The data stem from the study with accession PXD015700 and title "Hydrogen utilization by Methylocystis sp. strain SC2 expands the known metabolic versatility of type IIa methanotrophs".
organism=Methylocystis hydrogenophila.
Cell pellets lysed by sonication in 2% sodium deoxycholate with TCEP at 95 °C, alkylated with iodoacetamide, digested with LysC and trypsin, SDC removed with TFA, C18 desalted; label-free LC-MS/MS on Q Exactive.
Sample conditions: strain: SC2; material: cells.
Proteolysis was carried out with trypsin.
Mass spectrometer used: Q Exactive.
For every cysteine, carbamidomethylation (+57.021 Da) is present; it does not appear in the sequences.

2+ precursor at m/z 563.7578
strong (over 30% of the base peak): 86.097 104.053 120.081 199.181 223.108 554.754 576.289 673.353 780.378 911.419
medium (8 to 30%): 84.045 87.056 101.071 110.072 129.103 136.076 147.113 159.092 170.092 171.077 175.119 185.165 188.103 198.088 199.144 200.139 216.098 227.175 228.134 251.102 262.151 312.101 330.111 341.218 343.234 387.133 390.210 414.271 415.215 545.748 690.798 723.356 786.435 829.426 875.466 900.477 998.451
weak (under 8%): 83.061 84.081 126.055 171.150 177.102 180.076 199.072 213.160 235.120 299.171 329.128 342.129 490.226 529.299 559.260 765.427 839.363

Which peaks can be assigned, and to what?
{"175.119": "y1+ +R", "262.151": "y2+ +S", "390.210": "y3+ +Q", "576.289": "y4+ +W", "723.356": "y5+ +F", "780.378": "y6+ +G", "911.419": "y7+ +M", "998.451": "y8+ +S", "216.098": "b2+ +QS", "559.260": "y4-NH3+", "198.088": "b2-H2O+", "199.072": "b2-NH3+", "329.128": "b3-H2O+", "330.111": "b3-NH3+", "387.133": "b4-NH3+", "101.071": "a1+", "188.103": "a2+", "554.754": "prec-H2O++", "84.045": "immonium Q-NH3", "104.053": "immonium M", "120.081": "immonium F", "159.092": "immonium W"}

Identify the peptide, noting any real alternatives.
QSMGFWQSR
Estimated probability: 99%
Close rivals: n/a

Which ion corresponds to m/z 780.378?
mz=780.378; ion=y6+; description=the last 6 residues (GFWQSR), charge 1+

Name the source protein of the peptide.
Lytic murein transglycosylase (F7D13_13310, A0ABX6ELF0, Methylocystis rosea), residues 261 to 269; number of other genes with the same peptide: 1.

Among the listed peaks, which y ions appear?
y1, y2, y3, y4, y5, y6, y7 and y8.

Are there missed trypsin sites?
No missed sites.